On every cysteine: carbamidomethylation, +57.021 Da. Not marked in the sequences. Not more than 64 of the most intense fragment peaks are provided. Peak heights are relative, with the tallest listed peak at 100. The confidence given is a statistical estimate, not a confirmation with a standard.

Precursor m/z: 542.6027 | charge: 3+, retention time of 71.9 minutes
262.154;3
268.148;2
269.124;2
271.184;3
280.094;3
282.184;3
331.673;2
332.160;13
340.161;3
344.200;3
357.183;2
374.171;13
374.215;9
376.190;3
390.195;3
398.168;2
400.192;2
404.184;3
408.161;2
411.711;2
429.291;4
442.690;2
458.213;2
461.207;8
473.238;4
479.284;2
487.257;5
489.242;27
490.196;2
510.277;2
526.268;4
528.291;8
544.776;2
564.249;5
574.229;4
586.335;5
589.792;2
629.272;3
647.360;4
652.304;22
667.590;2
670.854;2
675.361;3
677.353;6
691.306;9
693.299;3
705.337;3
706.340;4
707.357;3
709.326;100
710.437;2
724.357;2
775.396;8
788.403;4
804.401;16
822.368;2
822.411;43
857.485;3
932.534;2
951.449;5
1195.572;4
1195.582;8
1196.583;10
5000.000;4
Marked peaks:
374.215 y3
489.242 y4
652.304 y5
709.326 y6
822.411 y7
411.711 y7^2+
951.449 y8
1195.572 y10
344.200 b3
528.291 b5
675.361 b6
804.401 b7
357.183 y3-17
691.306 y6-18
510.277 b5-18
647.360 a6
332.160 int SPF
374.171 int PFE
487.257 int PFEI
Likeliest peptide: VLMSPFEIGYDAQR
How sure: 99%
Mods: none
Calculated mass: 1624.7919 Da
Mass error: -3.5 ppm
Intensity explained: 65%
Backbone bonds with an ion: 9 of 13
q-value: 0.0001
Measured neutral mass: 1624.786 Da

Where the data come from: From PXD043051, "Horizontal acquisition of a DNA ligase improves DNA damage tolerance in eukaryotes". The material is from Adineta vaga. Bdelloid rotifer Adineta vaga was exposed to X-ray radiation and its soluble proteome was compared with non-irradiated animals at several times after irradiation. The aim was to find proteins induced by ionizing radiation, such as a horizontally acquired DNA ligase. Conditions of this sample: material: whole animal soluble protein extract. Proteolytic enzyme: trypsin. Analysis was carried out on timsTOF Pro.